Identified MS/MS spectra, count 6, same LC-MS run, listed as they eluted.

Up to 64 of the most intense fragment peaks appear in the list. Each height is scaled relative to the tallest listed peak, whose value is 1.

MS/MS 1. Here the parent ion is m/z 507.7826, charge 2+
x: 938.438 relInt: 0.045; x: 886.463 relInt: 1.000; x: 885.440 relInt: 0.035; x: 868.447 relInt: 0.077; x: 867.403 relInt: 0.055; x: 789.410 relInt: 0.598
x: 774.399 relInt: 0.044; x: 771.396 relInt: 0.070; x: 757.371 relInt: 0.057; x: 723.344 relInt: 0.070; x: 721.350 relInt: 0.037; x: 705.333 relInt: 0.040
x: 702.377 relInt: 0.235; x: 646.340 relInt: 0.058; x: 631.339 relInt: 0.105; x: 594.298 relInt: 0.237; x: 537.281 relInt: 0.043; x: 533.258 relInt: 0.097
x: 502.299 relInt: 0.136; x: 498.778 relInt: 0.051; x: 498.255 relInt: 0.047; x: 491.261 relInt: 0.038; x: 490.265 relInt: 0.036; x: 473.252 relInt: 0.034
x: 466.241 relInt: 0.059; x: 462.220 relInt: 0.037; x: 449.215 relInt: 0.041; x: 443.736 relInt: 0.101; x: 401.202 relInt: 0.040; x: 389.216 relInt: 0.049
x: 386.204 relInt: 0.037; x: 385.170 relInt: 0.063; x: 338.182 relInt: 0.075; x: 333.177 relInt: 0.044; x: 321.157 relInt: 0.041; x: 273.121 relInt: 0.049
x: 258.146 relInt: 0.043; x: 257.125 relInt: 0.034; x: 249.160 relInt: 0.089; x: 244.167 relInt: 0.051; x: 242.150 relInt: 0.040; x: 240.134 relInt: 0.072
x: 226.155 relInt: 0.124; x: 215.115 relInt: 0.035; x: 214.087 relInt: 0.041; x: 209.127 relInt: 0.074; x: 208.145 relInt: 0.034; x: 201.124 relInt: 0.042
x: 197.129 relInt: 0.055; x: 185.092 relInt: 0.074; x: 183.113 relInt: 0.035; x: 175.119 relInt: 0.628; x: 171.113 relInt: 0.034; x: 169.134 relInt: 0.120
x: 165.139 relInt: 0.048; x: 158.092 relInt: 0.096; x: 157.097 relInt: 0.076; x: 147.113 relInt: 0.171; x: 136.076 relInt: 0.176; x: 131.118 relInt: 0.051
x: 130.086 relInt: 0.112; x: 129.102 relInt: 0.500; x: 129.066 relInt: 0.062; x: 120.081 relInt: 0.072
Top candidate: KPSAELVDR (very high)
Modifications: none | Matched intensity: 55% | Source protein: Sulfotransferase 1E1 (Sult1e1, P49891) | Residues the ladder does not order: V7-D8
Peak annotations:
y8	886.46
y1	175.12
y7	789.41
y6	702.38
y4	502.30
b2	226.16
y5	631.34
y8²⁺	443.74
y1-NH3	158.09
y8-H2O	868.45
internal PS-CO	157.10
b2-NH3	209.13
internal PS	185.09
y7-H2O	771.40
internal PSAE	385.17
p-H2O²⁺	498.78
y3	389.22
y2-NH3	273.12
internal PSAEL	498.26
internal SAEL	401.20
y7-H2O²⁺	386.20
b2-H2O	208.15

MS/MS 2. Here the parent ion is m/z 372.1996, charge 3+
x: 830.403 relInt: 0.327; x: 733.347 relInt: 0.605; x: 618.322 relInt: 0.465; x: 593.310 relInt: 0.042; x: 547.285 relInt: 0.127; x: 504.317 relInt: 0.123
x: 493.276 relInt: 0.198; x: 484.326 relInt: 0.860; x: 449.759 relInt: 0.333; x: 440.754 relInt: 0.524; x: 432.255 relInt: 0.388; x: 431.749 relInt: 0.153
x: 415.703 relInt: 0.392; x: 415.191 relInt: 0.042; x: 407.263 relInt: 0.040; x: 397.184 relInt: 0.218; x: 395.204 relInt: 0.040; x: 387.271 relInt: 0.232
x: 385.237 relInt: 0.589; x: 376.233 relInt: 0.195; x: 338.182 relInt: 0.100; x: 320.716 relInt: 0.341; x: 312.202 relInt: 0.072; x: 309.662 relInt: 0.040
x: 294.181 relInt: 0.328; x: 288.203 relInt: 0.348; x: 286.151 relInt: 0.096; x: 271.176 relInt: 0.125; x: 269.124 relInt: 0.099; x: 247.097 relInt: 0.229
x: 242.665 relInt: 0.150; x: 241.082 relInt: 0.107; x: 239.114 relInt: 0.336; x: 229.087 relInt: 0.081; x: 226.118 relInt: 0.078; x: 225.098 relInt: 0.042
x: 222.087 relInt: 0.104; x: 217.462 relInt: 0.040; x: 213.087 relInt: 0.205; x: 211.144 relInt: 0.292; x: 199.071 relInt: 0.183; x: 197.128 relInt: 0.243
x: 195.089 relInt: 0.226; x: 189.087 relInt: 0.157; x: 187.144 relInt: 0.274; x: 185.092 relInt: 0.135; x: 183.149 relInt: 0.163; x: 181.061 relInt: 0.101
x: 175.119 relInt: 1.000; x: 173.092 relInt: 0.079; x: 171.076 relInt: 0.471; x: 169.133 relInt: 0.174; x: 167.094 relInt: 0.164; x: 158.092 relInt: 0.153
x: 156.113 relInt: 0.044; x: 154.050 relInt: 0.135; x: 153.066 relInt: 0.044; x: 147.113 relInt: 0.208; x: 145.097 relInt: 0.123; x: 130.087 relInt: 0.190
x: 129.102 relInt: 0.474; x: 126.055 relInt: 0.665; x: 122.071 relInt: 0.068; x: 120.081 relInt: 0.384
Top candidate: ESEERPVLR (very high)
Modifications: none | Matched intensity: 38% | Source protein: Putative DMBT1-like protein (Cdcp3, Q8BZE1) | Residues the ladder does not order: none
Peak annotations:
y1	175.12
y4	484.33
y6²⁺	385.24
y7-H2O²⁺	440.75
y2	288.20
y5²⁺	320.72
y7²⁺	449.76
y3	387.27
internal EER-H2O	397.18
y8²⁺	493.28
y6-H2O²⁺	376.23
b2-H2O	199.07
a2	189.09
y1-NH3	158.09
y4²⁺	242.67
y2-NH3	271.18
y5-NH3²⁺	312.20
internal EER	415.19
Apparently also in the isolation window: ATLPDADKER, 3+, precursor 372.53. Ions: b2 173.09, y3 432.26, y4 547.29, y5 618.32, y6 733.35, y7 830.40

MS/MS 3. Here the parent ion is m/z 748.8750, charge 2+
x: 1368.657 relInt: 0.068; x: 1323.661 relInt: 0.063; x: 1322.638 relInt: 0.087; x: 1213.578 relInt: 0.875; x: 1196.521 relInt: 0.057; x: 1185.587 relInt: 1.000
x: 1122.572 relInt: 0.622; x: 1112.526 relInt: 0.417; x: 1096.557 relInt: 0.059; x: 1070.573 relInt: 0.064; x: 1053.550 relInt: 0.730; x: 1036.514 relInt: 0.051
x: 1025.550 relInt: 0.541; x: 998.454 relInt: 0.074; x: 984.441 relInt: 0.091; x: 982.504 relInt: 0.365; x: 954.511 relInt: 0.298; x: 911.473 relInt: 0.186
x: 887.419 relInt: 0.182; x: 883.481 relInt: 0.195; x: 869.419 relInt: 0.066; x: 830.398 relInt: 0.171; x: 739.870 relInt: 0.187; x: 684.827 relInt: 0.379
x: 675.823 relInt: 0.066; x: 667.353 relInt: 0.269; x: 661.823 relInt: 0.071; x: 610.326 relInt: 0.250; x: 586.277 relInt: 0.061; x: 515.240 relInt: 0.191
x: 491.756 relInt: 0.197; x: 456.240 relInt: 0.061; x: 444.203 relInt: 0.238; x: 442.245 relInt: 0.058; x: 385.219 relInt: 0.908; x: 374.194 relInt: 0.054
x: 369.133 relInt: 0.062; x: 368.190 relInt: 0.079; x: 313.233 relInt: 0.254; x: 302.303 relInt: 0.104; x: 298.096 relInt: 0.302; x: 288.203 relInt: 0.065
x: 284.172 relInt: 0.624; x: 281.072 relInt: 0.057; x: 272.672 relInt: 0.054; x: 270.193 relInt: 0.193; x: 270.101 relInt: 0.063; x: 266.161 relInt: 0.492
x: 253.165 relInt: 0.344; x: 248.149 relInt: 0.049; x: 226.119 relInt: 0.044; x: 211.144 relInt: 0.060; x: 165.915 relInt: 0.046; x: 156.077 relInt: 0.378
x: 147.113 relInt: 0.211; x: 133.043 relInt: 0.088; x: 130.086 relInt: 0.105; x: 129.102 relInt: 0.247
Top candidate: IRDPQGPFAAC[Carbamidomethyl]HK (very high)
Modifications: carbamidomethylation on C11 | Matched intensity: 79% | Source protein: Mucin-2 (Fcgbpl1, E9PVG8) | Residues the ladder does not order: I1-R2, P4-Q5, P7-F8
Peak annotations:
a11	1185.59
b3	385.22
b11	1213.58
b10	1053.55
y2	284.17
a10	1025.55
y2-H2O	266.16
y10	1112.53
b9	982.50
b2-NH3	253.17
internal C[Carbamidomethyl]H	298.10
a9	954.51
b6	667.35
b5	610.33
y1-H2O	129.10
y3	444.20
y1	147.11
b9²⁺	491.76
a8	883.48
b2	270.19
y4	515.24
p-H2O²⁺	739.87
b8	911.47
y8	887.42
y7	830.40
y1-NH3	130.09
C(cam) immonium	133.04
b3-NH3	368.19
y9-NH3	998.45
b12²⁺	675.82
internal C[Carbamidomethyl]H-CO	270.10
internal AC[Carbamidomethyl]H	369.13
b8²⁺	456.24
y5	586.28
b7-NH3²⁺	374.19
b10-NH3	1036.51
internal PQ	226.12

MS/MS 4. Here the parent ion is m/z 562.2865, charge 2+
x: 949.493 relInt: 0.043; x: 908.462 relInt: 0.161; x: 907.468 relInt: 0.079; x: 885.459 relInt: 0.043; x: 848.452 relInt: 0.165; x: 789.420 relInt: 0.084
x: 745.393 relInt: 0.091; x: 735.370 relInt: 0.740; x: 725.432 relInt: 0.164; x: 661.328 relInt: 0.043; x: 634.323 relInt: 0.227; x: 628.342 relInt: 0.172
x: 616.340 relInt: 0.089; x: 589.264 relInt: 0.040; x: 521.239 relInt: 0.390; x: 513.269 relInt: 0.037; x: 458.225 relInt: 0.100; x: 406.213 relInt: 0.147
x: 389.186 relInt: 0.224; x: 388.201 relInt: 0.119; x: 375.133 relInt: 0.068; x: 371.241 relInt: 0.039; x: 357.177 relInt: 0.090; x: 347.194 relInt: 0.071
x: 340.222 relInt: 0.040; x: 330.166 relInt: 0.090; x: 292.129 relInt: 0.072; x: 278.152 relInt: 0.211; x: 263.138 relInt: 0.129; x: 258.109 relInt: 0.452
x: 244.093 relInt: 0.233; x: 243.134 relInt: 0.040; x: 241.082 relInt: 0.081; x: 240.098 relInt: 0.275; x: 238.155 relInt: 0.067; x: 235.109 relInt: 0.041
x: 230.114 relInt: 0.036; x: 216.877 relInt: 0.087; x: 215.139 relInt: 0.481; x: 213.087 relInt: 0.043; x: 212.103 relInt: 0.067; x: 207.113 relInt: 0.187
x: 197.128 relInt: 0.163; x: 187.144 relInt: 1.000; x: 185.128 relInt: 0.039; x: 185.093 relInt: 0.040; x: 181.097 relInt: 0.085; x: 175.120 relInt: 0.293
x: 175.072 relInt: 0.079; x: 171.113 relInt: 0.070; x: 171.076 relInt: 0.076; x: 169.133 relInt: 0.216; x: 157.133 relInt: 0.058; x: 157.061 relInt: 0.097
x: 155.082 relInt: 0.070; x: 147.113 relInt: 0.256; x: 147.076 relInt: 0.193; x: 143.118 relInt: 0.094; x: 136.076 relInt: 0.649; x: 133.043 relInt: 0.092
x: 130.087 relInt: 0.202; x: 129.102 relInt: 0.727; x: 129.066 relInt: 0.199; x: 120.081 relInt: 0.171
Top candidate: SSTITIDQMK (very high)
Modifications: none | Matched intensity: 42% | Source protein: Programmed cell death protein 4 (Pdcd4, Q61823) | Residues the ladder does not order: none
Peak annotations:
y6	735.37
y1-H2O	129.10
b3-H2O	258.11
y4	521.24
y1	147.11
y5	634.32
y3-NH3	389.19
y2	278.15
y1-NH3	130.09
a2	147.08
y7	848.45
y3	406.21
y3-H2O	388.20
internal TIDQ	458.23
b2-H2O	157.06
internal TID	330.17
internal IDQ	357.18
b2	175.07
internal DQM	375.13

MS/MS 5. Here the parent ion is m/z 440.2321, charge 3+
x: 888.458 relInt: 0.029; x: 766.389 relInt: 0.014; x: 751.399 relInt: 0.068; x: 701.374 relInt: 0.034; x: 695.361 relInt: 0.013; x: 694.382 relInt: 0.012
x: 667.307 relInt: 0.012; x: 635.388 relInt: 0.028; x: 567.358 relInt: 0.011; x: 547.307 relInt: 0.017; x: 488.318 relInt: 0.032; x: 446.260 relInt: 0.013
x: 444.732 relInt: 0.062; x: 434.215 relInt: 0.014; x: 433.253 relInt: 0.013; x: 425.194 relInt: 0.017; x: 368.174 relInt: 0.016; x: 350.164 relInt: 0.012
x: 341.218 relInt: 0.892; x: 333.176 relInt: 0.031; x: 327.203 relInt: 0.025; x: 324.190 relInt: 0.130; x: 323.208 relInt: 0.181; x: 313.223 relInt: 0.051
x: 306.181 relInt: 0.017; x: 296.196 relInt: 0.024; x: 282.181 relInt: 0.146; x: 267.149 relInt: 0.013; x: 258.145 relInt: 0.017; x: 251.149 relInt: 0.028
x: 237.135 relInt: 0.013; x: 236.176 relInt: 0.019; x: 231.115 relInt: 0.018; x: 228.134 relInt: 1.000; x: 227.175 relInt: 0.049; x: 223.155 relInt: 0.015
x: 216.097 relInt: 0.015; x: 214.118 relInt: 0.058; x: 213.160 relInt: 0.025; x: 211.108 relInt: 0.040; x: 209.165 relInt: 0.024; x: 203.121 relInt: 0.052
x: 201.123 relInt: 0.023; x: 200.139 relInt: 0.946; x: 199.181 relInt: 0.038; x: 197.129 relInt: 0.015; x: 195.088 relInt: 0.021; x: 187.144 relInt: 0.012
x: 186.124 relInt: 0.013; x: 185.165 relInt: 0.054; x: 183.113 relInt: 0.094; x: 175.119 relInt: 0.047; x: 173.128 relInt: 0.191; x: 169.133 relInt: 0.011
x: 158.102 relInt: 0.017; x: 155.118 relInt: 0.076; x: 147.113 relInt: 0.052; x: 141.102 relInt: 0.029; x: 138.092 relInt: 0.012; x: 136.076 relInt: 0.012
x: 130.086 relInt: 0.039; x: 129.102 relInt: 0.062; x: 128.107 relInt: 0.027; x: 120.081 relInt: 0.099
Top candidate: TVMVHGFTLGEK (high)
Modifications: none | Matched intensity: 16% | Source protein: Isoleucine--tRNA ligase, mitochondrial (Iars2, Q8BIJ6) | Residues the ladder does not order: T1-V2, M3-V4, G10-E11
Peak annotations:
a2	173.13
F immonium	120.08
b2-H2O	183.11
y7	751.40
y8²⁺	444.73
y1-H2O	129.10
y1	147.11
y1-NH3	130.09
y3	333.18
y8	888.46
b2	201.12
y2-H2O	258.15
y5	547.31
y4	446.26
y6	694.38

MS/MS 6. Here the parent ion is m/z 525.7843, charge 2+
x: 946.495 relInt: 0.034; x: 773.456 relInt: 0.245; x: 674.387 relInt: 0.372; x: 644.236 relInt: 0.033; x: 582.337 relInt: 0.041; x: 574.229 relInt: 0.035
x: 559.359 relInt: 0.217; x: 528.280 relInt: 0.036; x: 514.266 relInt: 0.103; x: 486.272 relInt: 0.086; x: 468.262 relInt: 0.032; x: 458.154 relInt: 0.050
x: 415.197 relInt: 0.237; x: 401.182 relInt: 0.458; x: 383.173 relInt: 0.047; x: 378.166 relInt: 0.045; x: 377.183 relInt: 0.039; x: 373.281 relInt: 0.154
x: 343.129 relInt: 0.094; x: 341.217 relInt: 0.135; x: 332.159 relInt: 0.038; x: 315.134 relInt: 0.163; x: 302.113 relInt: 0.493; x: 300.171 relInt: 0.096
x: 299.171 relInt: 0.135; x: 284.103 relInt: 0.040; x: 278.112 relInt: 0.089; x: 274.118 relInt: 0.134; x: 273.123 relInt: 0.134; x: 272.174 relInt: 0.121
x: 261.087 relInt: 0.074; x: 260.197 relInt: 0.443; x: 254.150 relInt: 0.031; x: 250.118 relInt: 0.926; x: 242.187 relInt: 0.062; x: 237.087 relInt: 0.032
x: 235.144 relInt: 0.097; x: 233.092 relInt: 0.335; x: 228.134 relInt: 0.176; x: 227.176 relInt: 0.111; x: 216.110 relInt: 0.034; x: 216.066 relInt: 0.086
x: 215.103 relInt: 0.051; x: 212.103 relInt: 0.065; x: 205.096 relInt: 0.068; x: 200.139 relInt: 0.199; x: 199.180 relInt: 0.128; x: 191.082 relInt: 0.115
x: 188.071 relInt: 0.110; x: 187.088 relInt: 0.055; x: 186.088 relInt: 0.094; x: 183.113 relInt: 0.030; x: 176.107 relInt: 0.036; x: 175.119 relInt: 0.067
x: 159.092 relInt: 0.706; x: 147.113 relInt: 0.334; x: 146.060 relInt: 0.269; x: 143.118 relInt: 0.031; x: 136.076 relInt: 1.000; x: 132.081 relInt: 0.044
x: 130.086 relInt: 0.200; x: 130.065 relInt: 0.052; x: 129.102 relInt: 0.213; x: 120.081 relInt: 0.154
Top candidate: NYVDWILK (very high)
Modifications: none | Matched intensity: 68% | Residues the ladder does not order: N1-Y2
Peak annotations:
Y immonium	136.08
a2	250.12
W immonium	159.09
internal DW	302.11
internal VDW	401.18
y2	260.20
y5	674.39
y1	147.11
y6	773.46
internal DWI	415.20
y4	559.36
y1-H2O	129.10
y1-NH3	130.09
y3	373.28
internal DW-CO	274.12
internal IL-CO	199.18
internal WI-CO	272.17
internal IL	227.18
internal VDWI	514.27
internal WI	300.17
b2	278.11
b2-NH3	261.09
y2-H2O	242.19
internal VD	215.10
internal YVD	378.17
b3	377.18
internal DWIL	528.28

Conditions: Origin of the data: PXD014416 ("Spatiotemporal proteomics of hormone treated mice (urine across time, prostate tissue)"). organism=Mus musculus. Sample details: material: prostate; treatment: untreated; time: 8 weeks. For digestion, trypsin was used. Acquisition details: instrument Q Exactive, fragmentation HCD.